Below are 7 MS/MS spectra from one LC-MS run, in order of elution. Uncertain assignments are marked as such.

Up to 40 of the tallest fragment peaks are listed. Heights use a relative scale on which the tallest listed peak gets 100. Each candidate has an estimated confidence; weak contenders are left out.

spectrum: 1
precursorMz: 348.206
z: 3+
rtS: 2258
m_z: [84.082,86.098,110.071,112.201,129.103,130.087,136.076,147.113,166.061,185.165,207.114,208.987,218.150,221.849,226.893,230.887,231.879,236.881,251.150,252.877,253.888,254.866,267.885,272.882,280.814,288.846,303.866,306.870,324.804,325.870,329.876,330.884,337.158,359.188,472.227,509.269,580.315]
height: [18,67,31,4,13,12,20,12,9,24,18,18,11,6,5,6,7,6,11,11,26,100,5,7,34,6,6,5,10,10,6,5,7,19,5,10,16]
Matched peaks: y1 at 147.113, y2 at 218.150, y5 at 509.269, y6 at 580.315, y7++ at 359.188, y1-H2O at 129.103, y1-NH3 at 130.087, a2 at 185.165, imm. K-NH3 at 84.082, imm. L/I at 86.098, imm. H at 110.071, imm. Y at 136.076
Potential peptides:
1. LVIHAGAYAK (very strong)
Theoretical neutral mass: 1041.5971 Da
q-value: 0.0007
Organism: Streptococcus pneumoniae
Observed mass: 1041.596 Da

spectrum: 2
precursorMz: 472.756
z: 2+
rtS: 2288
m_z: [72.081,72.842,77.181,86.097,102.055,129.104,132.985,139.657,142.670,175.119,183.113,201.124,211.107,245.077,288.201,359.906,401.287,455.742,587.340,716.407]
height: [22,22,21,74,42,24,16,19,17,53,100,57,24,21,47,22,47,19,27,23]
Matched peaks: y1 at 175.119, y2 at 288.201, y3 at 401.287, y5 at 587.340, y6 at 716.407, b2-H2O at 211.107, a1 at 102.055, a2 at 201.124, int ED at 245.077, imm. V at 72.081, imm. L/I at 86.097
Potential peptides:
1. EVEDAIIR (very strong)
Theoretical neutral mass: 943.4975 Da
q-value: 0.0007
Organism: Streptococcus pneumoniae
Observed mass: 943.497 Da

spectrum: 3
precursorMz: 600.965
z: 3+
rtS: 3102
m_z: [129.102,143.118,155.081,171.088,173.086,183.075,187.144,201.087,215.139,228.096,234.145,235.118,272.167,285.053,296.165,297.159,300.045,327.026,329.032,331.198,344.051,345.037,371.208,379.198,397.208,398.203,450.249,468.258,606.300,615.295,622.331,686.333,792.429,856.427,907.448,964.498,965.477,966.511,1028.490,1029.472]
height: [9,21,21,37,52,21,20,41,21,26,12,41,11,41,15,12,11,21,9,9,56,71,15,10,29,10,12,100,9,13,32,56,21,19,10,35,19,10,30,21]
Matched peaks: y2 at 234.145, y3 at 371.208, y4 at 468.258, y5 at 615.295, y6 at 686.333, y8 at 856.427, y10 at 1028.490, b2 at 201.087, y1-H2O at 129.102, y4-H2O at 450.249, y6-CH4SO at 622.331, b2-H2O at 183.075, b3-H2O at 296.165, b4-H2O at 397.208
Potential peptides:
1. EALTSTGLGDGIAM(+15.99)PHSK (strong)
Theoretical neutral mass: 1799.8724 Da
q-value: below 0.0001
Organism: Streptococcus pneumoniae
Observed mass: 1799.873 Da

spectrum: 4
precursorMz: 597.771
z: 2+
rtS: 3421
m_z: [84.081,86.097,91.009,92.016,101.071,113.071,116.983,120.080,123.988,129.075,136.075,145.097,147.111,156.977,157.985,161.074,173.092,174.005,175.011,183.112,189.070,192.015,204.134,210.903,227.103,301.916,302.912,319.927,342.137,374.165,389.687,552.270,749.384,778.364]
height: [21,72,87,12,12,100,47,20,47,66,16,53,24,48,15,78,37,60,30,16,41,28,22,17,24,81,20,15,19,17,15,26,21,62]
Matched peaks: y1 at 147.111, y4 at 552.270, y6 at 778.364, y6++ at 389.687, b2 at 189.070, a2 at 161.074, imm. K-NH3 at 84.081, imm. L/I at 86.097, imm. F at 120.080
Potential peptides:
1. GMLDPEFEEK (strong)
Theoretical neutral mass: 1193.5274 Da
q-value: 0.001
Organism: Streptococcus pneumoniae
Observed mass: 1193.527 Da

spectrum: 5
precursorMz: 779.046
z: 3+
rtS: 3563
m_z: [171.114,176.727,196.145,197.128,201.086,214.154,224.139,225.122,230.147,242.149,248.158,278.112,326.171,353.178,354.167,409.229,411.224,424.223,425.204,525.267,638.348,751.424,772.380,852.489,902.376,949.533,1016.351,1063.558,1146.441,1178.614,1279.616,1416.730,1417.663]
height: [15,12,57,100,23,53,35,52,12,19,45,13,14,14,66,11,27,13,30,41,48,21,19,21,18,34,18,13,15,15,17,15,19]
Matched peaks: y2 at 248.158, y3 at 411.224, y4 at 525.267, y5 at 638.348, y6 at 751.424, y7 at 852.489, y8 at 949.533, y9 at 1063.558, y10 at 1178.614, y12 at 1416.730, b2 at 242.149, y2-H2O at 230.147, b2-H2O at 224.139, b2-NH3 at 225.122, b3-H2O at 353.178, b3-NH3 at 354.167, b4-H2O at 424.223, b4-NH3 at 425.204, b8-NH3 at 902.376, a2 at 214.154, int EA at 201.086, int YN at 278.112
Potential peptides:
1. QLEAYNAEHTDNPTILNYTK (very strong)
Theoretical neutral mass: 2334.1128 Da
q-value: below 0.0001
Organism: Streptococcus pneumoniae
Observed mass: 2334.116 Da

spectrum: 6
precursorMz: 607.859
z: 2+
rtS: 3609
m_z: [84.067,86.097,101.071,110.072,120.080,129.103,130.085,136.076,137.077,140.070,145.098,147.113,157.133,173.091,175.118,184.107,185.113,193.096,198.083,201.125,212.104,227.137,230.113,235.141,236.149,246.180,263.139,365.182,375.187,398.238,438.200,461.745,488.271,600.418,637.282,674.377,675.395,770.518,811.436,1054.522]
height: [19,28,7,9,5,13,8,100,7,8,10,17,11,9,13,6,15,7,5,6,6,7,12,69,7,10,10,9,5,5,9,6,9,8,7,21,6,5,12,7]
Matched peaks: y1 at 147.113, y2 at 246.180, y8 at 770.518, b2 at 230.113, y1-H2O at 129.103, y1-NH3 at 130.085, b2-H2O at 212.104, a1 at 101.071, imm. L/I at 86.097
Potential peptides:
1. QTGGTGLGLAIVK (strong)
Theoretical neutral mass: 1213.7030 Da
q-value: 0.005
Organism: Streptococcus pneumoniae
Observed mass: 1213.703 Da

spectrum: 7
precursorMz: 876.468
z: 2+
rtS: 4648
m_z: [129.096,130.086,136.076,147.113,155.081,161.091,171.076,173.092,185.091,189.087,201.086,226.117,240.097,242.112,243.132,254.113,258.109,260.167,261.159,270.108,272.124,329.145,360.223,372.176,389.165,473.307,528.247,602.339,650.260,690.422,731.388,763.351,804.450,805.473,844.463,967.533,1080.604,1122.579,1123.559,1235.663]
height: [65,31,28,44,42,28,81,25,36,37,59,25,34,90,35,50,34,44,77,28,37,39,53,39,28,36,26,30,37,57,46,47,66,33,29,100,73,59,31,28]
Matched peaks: y1 at 147.113, y6 at 690.422, y7 at 804.450, y8 at 967.533, y9 at 1080.604, b2 at 173.092, y1-NH3 at 130.086, b2-H2O at 155.081, b3-H2O at 270.108, int PSS-H2O at 254.113, int PSS at 272.124, imm. Y at 136.076
Potential peptides:
1. ATDPSSLLYNGPYLLK (weak)
2. ATDPSSILYNGPYLLK (weak)
These differ only by I and L, which have the same mass.
Observed mass: 1750.921 Da

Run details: Derived from Streptococcus pneumoniae TIGR4. The study checks for ribosomal protein bL27 and its N-terminal processing in purified 70S ribosomes of Streptococcus pneumoniae. Ribosomes from wild-type TIGR4 are compared with those from a TIGR4 mutant lacking the Prp protease, one run each. The sample: strain: TIGR4; material: purified 70S ribosome; genotype: wild type; extract: in-gel trypsin digest, three gel slices. The proteins had been digested by trypsin. Instrument: Q Exactive HF.